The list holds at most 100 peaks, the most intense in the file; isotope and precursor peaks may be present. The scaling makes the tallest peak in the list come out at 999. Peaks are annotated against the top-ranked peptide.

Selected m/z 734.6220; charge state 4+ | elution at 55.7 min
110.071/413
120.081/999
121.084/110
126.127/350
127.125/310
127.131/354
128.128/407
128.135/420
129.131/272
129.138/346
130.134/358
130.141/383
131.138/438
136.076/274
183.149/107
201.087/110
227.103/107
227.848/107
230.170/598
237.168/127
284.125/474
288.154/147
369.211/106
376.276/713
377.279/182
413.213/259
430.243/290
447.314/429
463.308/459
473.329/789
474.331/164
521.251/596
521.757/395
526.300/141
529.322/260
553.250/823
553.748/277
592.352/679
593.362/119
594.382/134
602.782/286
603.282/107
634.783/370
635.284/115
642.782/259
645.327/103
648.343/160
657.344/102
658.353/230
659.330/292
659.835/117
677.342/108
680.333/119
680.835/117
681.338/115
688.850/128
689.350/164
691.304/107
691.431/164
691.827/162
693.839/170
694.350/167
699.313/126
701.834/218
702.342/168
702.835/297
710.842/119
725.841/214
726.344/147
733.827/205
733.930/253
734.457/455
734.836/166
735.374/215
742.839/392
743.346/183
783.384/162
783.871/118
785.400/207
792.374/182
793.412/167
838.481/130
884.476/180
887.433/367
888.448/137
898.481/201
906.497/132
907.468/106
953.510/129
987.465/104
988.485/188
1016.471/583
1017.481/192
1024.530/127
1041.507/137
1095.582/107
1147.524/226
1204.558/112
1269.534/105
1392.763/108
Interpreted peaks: imm. F at 120.081; imm. F isotope at 121.084; reporter at 126.127; reporter at 127.125; reporter at 127.131; reporter at 128.128; reporter at 128.135; reporter at 129.131; reporter at 129.138; reporter at 130.134; reporter at 130.141; reporter at 131.138; tag ion at 230.170; PAD internal at 284.125; PSLA internal at 369.211; y1 at 376.276; y1 isotope at 377.279; b2 at 430.243; y2 at 463.308; b3 at 529.322; y3 at 592.352; b4 at 658.353; y4 at 691.431; y5 at 838.481; b6 at 887.433; y6 at 953.510; a7 at 988.485; b7 at 1016.471; b7 isotope at 1017.481; y8 at 1095.582; b8 at 1147.524; y11 at 1392.763
Proposed peptides:
1) [+229.1629]-AEVENDEMPADLPSLAADFVESK[+229.1629] 99%
Formula: C122[13C]8H205N27[15N]2O45S | Monoisotopic mass: 2934.4574 Da | From protein: Albumin (ALB, P02768) | Residues: 315-337 | Protein's organism: Homo sapiens | Neutral mass: 2934.459 Da | Cleavage: one end was not made by the enzyme | Order not shown by the fragments: A1-E2, N5-D6, P9-L12, P13-L15

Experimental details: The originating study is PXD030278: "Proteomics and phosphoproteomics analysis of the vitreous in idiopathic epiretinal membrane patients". The analysed material came from Homo sapiens. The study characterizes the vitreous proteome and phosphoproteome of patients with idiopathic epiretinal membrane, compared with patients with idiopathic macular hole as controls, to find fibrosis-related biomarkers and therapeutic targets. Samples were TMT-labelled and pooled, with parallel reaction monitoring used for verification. The enzyme used for digestion was trypsin. Setup: Orbitrap Exploris 480, HCD.